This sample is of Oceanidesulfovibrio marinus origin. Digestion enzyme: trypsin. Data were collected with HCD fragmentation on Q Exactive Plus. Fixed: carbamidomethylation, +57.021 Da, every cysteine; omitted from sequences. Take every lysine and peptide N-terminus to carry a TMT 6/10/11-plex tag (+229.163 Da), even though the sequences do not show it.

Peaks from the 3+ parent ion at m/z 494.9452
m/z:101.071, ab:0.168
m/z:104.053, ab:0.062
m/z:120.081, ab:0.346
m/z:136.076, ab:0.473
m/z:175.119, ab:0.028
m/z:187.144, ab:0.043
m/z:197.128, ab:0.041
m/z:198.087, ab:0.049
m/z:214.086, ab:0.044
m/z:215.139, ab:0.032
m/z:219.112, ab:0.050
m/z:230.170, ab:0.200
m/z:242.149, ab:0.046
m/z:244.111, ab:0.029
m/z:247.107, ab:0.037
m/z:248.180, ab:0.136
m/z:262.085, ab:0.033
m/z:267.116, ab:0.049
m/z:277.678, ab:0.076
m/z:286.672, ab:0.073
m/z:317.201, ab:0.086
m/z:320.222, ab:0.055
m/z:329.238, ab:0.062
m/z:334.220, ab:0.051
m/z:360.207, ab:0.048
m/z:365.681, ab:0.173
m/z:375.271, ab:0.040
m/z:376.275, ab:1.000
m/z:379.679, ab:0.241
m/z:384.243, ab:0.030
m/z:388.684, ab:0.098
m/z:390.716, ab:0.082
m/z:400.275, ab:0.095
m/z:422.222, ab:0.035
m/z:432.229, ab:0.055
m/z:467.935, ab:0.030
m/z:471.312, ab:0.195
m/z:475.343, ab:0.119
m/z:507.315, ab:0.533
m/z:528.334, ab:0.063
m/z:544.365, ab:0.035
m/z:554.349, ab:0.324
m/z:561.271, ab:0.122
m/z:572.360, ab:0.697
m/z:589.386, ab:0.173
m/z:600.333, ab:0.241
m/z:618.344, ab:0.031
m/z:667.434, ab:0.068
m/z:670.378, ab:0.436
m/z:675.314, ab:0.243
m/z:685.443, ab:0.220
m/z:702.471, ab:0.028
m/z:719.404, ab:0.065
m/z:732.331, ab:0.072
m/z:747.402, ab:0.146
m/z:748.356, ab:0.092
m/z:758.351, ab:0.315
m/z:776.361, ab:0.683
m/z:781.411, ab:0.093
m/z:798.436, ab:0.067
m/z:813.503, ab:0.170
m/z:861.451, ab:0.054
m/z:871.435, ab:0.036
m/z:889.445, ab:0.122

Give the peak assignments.
104.05: immonium M, 120.08: immonium F, 230.17: tag ion, 317.20: b1, 376.28: y1, 475.34: y2, 572.36: y3-17, 589.39: y3, 600.33: b3, 719.40: a4, 747.40: b4

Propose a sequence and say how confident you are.
SPWFM[Oxidation]NVK - 0.99

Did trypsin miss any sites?
No site was missed.

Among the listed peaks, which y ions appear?
y1, y2 and y3.

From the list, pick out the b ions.
b1, b3 and b4.